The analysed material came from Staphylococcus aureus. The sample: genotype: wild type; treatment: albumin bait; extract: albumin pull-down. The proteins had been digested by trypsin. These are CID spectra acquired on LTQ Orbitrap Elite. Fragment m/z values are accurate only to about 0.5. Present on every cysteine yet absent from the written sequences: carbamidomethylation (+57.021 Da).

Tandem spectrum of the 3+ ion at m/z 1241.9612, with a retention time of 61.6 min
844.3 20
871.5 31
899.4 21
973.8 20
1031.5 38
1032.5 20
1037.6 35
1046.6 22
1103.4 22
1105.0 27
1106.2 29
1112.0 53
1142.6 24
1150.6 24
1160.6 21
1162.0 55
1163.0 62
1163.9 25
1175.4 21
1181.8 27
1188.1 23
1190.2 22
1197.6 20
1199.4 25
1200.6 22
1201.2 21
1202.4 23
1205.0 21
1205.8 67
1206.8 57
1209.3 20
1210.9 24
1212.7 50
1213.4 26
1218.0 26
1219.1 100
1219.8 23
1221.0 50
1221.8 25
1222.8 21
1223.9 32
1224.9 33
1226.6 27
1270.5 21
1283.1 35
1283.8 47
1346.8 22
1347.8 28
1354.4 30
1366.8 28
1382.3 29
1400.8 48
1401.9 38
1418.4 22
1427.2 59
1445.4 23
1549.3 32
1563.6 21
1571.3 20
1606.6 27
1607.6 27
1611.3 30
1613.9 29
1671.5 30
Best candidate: FKDLGEEHFKGLVLIAFSQYLQQCPFDEHVK picked at isotope +1 0.80; else none of these 0.20
Assigned peaks: b21^2 1219.1, b24^2 1427.2, y19^2 or b20^2 1162.0, y18^2 or y28^3 1112.0, y11 1400.8, y8 1031.5, y11 13C 1401.9, b22^2 1283.1, y7 871.5, b14 1613.9, b27^2 1606.6, b23^2 1346.8, y8 13C 1032.5